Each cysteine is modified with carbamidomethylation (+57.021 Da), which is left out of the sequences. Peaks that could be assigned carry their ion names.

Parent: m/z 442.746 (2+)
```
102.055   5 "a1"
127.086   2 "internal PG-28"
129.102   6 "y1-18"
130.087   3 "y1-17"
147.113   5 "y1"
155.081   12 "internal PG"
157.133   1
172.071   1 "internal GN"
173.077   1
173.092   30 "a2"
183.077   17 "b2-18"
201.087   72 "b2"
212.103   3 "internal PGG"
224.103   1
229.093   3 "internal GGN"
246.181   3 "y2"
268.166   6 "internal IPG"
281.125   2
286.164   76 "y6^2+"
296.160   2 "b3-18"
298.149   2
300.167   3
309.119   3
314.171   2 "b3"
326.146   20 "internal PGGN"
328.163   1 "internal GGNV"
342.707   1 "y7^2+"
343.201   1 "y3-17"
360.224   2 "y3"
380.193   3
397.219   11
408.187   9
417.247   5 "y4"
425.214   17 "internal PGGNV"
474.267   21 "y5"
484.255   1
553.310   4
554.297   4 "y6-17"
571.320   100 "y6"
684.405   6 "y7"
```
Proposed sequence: EAIPGGNVK
Conf.: 0.99
Modifications: none
Formula: C38H65N11O13
Monoisotopic mass: 883.4763 Da
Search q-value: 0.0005

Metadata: The peptides come from proteins digested with trypsin. Measured on Q Exactive HF (HCD).